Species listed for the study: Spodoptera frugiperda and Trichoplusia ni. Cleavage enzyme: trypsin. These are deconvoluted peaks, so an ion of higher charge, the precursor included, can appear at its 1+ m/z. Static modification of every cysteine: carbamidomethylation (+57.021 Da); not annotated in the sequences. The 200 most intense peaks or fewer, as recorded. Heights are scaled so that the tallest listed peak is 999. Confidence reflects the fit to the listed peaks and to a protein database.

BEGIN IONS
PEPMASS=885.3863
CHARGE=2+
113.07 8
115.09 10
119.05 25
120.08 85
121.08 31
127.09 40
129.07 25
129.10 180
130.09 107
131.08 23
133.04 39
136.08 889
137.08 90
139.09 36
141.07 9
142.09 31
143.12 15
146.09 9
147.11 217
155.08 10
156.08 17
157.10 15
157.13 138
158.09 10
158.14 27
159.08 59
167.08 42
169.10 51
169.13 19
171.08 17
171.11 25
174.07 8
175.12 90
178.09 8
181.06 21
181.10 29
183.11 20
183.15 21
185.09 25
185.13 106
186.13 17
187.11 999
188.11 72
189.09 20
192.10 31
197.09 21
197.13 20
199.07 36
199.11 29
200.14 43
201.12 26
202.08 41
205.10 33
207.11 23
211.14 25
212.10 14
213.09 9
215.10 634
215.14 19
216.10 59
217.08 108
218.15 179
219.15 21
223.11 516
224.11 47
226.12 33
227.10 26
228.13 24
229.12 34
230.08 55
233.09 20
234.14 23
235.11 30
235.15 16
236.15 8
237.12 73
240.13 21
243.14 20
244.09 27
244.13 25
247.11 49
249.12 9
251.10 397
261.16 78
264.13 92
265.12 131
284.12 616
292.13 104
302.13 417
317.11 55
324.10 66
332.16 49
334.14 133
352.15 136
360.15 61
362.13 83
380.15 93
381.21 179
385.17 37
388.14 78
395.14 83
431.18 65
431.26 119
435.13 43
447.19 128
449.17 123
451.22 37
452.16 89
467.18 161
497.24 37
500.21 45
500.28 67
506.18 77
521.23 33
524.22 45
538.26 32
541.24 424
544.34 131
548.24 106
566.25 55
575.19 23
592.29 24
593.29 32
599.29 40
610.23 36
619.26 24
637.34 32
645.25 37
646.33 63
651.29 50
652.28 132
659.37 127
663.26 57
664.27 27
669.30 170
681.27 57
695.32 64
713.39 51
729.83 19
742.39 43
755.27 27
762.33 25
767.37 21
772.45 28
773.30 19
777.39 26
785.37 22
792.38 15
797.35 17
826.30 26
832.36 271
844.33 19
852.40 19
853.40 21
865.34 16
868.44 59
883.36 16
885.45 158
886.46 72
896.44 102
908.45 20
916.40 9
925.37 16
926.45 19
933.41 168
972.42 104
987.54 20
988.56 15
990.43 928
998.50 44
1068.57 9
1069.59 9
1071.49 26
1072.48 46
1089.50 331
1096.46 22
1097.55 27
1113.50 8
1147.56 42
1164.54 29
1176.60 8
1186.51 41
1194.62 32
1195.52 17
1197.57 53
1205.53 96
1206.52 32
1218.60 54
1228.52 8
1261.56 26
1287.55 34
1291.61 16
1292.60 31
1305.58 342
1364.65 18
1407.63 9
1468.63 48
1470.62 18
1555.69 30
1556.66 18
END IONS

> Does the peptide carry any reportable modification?
No reportable modification.

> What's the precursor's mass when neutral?
Neutral mass: 1768.758 Da; formula: (m/z − 1.00728) × 2.

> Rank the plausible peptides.
DVSYTDVGTYQCYAK
P(correct): 0.99

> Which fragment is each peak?
* 147.11 = y_1
* 218.15 = y_2
* 381.21 = y_3
* 541.24 = y_4
* 669.30 = y_5
* 832.36 = y_6
* 933.41 = y_7
* 990.43 = y_8
* 1089.50 = y_9
* 1305.58 = y_11
* 1468.63 = y_12
* 215.10 = b_2
* 302.13 = b_3
* 566.25 = b_5
* 681.27 = b_6
* 129.10 = y_1-H2O
* 130.09 = y_1-NH3
* 200.14 = y_2-H2O
* 201.12 = y_2-NH3
* 524.22 = y_4-NH3
* 652.28 = y_5-NH3
* 972.42 = y_8-H2O
* 1071.49 = y_9-H2O
* 1072.48 = y_9-NH3
* 1287.55 = y_11-H2O
* 197.09 = b_2-H2O
* 284.12 = b_3-H2O
* 447.19 = b_4-H2O
* 548.24 = b_5-H2O
* 663.26 = b_6-H2O
* 762.33 = b_7-H2O
* 187.11 = a_2
* 131.08 = GT-CO internal
* 141.07 = GT-H2O internal
* 157.10 = VG internal
* 159.08 = GT internal
* 189.09 = TD-CO internal
* 199.07 = TD-H2O internal
* 207.11 = YA-CO internal
* 217.08 = TD internal
* 223.11 = SY-CO internal
* 233.09 = SY-H2O internal
* 235.11 = YA internal
* 237.12 = YT-CO internal
* 247.11 = YT-H2O internal
* 251.10 = SY internal
* 264.13 = YQ-CO internal
* 265.12 = YT internal
* 292.13 = YQ internal
* 324.10 = CY internal
* 334.14 = SYT-H2O internal
* 352.15 = SYT internal
* 362.13 = YTD-H2O internal
* 380.15 = YTD internal
* 395.14 = CYA internal
* 451.22 = VSYT internal
* 452.16 = YQC internal
* 467.18 = SYTD internal
* 133.04 = Imm-C(cam)
* 136.08 = Imm-Y
* 137.08 = Imm-Y iso1
* 188.11 = a_2 iso1
* 216.10 = b_2 iso1
* 219.15 = y_2 iso1
* 224.11 = SY-CO internal iso1

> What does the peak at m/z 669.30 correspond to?
At m/z 669.30: y_5, corresponding to the last 5 residues (QCYAK), charge 1+.

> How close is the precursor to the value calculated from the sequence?
The calculated value is m/z 885.3880, and the resulting error is -1.9 ppm.

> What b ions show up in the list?
b2, b3, b5 and b6.